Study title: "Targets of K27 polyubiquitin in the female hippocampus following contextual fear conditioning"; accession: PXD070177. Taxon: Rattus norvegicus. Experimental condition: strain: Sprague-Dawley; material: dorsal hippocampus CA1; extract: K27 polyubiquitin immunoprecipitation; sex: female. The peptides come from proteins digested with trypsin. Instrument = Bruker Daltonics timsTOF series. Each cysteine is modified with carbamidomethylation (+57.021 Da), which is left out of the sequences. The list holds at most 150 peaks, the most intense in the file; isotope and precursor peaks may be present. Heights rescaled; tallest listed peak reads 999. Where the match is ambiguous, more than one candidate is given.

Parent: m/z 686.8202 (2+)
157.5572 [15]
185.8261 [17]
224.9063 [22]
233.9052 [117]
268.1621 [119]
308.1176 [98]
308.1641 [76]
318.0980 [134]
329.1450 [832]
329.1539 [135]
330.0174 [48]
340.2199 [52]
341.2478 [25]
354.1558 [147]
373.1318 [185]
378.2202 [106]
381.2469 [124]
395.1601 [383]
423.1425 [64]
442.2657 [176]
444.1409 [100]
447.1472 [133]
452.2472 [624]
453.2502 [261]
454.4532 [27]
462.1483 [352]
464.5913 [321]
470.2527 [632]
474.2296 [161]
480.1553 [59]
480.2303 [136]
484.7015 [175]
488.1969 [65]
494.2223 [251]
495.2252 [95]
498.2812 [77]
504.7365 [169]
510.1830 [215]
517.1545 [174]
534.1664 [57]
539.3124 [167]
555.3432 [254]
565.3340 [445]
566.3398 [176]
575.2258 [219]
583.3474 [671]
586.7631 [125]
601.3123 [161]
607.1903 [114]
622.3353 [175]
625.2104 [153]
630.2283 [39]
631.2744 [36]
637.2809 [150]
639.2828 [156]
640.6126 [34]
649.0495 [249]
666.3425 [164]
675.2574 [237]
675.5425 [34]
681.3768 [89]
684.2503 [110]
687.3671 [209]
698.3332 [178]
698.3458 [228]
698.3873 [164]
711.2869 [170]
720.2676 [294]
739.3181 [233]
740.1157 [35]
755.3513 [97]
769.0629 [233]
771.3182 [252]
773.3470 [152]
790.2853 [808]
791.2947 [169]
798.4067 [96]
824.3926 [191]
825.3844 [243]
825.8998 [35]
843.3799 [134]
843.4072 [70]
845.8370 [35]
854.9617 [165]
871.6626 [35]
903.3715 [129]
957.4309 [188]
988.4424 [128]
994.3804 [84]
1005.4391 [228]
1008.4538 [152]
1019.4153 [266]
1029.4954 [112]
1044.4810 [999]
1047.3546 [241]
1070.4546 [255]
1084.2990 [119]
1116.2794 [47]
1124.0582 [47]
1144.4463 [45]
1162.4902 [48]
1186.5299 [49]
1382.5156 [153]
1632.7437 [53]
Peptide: TTPAVLDSDGSYF
Confidence in the match: unlikely, 30%
Neutral mass: 1371.626 Da
Assigned peaks: 268.1621: int PAV; 329.1539: y2; 381.2469: int PAVL; 442.2657: a5; 452.2472: b5-H2O; 453.2502: b5-H2O M+1; 470.2527: b5; 565.3340: b6-H2O; 566.3398: b6-H2O M+1; 583.3474: b6; 675.2574: y6; 790.2853: y7; 791.2947: y7 M+1; 903.3715: y8; 957.4309: b10; 1044.4810: b11